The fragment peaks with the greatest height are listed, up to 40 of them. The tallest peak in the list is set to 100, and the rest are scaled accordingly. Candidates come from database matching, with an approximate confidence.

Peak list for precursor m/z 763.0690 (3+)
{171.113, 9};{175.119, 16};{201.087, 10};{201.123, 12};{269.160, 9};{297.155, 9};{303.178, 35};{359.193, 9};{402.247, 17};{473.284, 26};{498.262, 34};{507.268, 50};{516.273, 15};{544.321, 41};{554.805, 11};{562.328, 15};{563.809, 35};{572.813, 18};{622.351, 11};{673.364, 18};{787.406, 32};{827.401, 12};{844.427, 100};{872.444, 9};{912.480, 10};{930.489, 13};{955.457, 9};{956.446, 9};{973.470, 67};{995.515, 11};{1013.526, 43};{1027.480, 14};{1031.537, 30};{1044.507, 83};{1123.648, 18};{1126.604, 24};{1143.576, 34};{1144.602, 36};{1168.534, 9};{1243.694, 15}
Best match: VTINK[+57.0215]DTTTIVAEGNEAAVGAR
Match confidence: tentative, 50%
Other possibilities: VTINKD[+57.0215]TTTIVAEGNEAAVGAR - doubtful, 15%; [+57.0215]-VTINKDTTTIVAEGNEAAVGAR - doubtful, 5%
The site of the modification is ambiguous.
Measured neutral mass: 2286.185 Da
What each peak is (best match):
844.43  y9
1044.51  y11
973.47  y10
507.27  b9-H2O 2+
1013.53  b9-H2O
544.32  y6
563.81  b10-H2O 2+
303.18  y3
1143.58  y12
787.41  y8
1031.54  b9
473.28  y5
1126.60  b10-H2O
673.36  y7
572.81  b10 2+
402.25  y4
175.12  y1
1243.69  b11
516.27  b9 2+
1027.48  y11-NH3
930.49  b8
827.40  y9-NH3
201.12  b2
622.35  b11 2+
201.09  internal AE
912.48  b8-H2O
956.45  y10-NH3
872.44  b16 2+
171.11  internal VA
955.46  y10-H2O

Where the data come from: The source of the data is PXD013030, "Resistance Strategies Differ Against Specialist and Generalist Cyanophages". Sample conditions: organism: Synechococcus; treatment: cyanophage infection. The sample was digested using trypsin. Data were collected with HCD fragmentation on Q Exactive.